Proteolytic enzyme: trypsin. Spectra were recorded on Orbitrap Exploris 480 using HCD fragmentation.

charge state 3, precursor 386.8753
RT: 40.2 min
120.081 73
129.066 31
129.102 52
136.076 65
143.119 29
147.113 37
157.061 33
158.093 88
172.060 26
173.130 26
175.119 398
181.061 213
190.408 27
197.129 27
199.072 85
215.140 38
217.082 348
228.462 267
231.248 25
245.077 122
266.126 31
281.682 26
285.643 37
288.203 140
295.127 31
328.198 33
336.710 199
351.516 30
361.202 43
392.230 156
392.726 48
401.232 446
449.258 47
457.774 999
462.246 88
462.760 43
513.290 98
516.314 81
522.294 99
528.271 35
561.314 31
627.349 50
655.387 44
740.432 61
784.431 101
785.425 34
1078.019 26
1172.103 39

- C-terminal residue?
  Arginine (R).

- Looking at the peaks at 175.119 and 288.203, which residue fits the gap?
  A residue mass of 113.084, that of leucine or isoleucine (L/I), matches the observed gap of 113.084.

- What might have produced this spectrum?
  DEIEREVLR 99%

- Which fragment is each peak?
  175.119 → y1
288.203 → y2
516.314 → y4
336.710 → y5^2+
401.232 → y6^2+
457.774 → y7^2+
522.294 → y8^2+
245.077 → b2
158.093 → y1-17
655.387 → y5-17
328.198 → y5-17^2+
784.431 → y6-17
392.230 → y6-18^2+
449.258 → y7-17^2+
513.290 → y8-18^2+
217.082 → a2

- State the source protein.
  Arginine and glutamate-rich protein 1 (ARGLU1, Q9NWB6), residues 151 to 159.